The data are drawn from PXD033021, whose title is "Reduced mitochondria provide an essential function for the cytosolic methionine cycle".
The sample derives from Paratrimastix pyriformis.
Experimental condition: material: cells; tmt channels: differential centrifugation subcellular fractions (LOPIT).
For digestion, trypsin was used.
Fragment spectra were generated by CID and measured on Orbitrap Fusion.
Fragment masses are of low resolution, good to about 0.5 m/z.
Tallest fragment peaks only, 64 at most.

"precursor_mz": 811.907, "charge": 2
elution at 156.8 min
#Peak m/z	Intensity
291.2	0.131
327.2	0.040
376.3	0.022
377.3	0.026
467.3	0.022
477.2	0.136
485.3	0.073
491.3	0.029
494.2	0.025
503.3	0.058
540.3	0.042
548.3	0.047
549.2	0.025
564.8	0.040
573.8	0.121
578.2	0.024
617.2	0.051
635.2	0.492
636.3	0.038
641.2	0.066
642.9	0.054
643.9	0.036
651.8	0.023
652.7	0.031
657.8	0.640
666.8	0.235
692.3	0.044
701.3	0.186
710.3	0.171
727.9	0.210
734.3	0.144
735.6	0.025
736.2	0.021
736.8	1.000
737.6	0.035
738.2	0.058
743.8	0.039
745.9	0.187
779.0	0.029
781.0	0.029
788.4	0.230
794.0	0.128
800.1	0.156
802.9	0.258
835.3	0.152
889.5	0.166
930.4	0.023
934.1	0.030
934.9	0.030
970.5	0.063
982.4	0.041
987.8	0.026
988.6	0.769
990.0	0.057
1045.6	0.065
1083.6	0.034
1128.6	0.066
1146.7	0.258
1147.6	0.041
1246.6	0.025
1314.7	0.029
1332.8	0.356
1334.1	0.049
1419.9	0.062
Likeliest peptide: (tmt)-FYTFTVGTWSAN (high)
Modified residues: a TMT 6/10/11-plex tag on the N-terminus
Molecular formula: C75[13C]4H108N15[15N]O21
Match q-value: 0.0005
From protein: Tenascin (PAPYR_951, A0ABQ8UT77)
Position in protein: 2414-2425
Taxon: Paratrimastix pyriformis
Neutral mass: 1621.799 Da
Fragment matches:
291.2  y3
377.3  b1
477.2  y4
540.3  b2
578.2  y5
617.2  y6-H2O
635.2  y6
636.3  y6 M+1
641.2  b3
734.3  y7
788.4  b4
802.9  precursor-H2O²⁺
835.3  y8
889.5  b5
970.5  b6-H2O
982.4  y9
988.6  b6
1045.6  b7
1083.6  y10
1128.6  b8-H2O
1146.7  b8
1147.6  b8 M+1
1246.6  y11
1314.7  b9-H2O
1332.8  b9